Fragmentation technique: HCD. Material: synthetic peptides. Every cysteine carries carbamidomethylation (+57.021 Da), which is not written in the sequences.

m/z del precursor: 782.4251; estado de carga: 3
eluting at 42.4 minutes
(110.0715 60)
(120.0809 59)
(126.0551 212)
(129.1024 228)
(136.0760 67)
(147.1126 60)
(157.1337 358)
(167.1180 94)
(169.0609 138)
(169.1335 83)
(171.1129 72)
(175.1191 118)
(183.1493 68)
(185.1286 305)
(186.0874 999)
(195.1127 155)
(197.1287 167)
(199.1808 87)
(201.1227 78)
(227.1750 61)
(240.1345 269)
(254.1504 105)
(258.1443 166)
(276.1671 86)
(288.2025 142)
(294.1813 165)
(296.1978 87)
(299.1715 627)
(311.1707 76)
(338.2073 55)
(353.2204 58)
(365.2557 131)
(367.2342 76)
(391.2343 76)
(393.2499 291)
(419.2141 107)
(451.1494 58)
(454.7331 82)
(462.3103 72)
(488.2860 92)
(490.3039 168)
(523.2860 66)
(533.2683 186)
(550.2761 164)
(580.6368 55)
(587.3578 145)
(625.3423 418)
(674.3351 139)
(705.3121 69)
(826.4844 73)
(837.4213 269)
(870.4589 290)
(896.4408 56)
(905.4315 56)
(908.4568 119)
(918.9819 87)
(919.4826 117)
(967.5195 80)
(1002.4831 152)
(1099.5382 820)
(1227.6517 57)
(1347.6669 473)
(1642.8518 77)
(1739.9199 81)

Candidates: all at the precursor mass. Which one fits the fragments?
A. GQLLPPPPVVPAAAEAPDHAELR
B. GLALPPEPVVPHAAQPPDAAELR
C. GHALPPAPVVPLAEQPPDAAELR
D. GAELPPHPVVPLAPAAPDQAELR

Answer: A
Matched ions (b and y): 17 for A, 5 for B, 4 for C and 3 for D.

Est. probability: 99%
Fragment matches:
110.0715	H immonium
167.1180	int(PP-CO)
169.0609	b2-NH3
169.1335	int(PV-CO)
175.1191	y1
186.0874	b2
195.1127	int(PP)
197.1287	int(PV)
199.1808	int(LL-CO)
227.1750	int(LL)
240.1345	int(PAA)
288.2025	y2
294.1813	int(PPV)
296.1978	int(PVV)
299.1715	b3
311.1707	int(PAAA)
367.2342	int(VVPA)
391.2343	int(PPPV)
393.2499	int(PPVV)
419.2141	y7 2+
454.7331	y8 2+
488.2860	y4
490.3039	int(PPPVV)
587.3578	int(PPPPVV)
625.3423	y5
674.3351	y13 2+
837.4213	y7
870.4589	y17 2+
908.4568	y8
918.9819	y18 2+
919.4826	y18 2+ M+1
967.5195	y19 2+
1347.6669	y13
1642.8518	y16
1739.9199	y17